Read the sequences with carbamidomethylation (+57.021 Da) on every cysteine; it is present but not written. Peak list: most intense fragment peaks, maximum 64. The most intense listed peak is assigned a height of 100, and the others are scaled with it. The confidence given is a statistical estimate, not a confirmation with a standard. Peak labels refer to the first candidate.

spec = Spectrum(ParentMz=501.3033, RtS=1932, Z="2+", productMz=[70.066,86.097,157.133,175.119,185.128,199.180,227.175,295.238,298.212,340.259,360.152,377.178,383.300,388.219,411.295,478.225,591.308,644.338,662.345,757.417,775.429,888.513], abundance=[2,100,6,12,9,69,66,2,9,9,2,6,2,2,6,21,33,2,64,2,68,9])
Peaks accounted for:
* 175.119 = y1+ +R
* 377.178 = y3+ +SD
* 478.225 = y4+ +T
* 591.308 = y5+ +L
* 662.345 = y6+ +A
* 775.429 = y7+ +I
* 388.219 = y7++
* 888.513 = y8+ +L
* 227.175 = b2+ +IL
* 340.259 = b3+ +I
* 411.295 = b4+ +A
* 360.152 = y3-NH3+
* 644.338 = y6-H2O+
* 757.417 = y7-H2O+
* 199.180 = a2+
* 383.300 = a4+
* 157.133 = int(IA-CO)
* 185.128 = int(IA)
* 298.212 = int(LIA)
* 86.097 = L/I immonium
Peptide matches: {"ILIALTSDR": "very high"}
Molecular formula: C44H80N12O14; Share of listed intensity explained: 99%; Cleavages seen: 7 of 8; Precursor neutral mass: 1000.592 Da; Stretches of unproven order: S7-D8

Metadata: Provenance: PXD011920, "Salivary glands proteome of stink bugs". Experimental condition: material: salivary glands (mature females); extract: soluble protein, trypsin digest. Peptides were produced with trypsin as the protease. Spectra from Q Exactive Plus.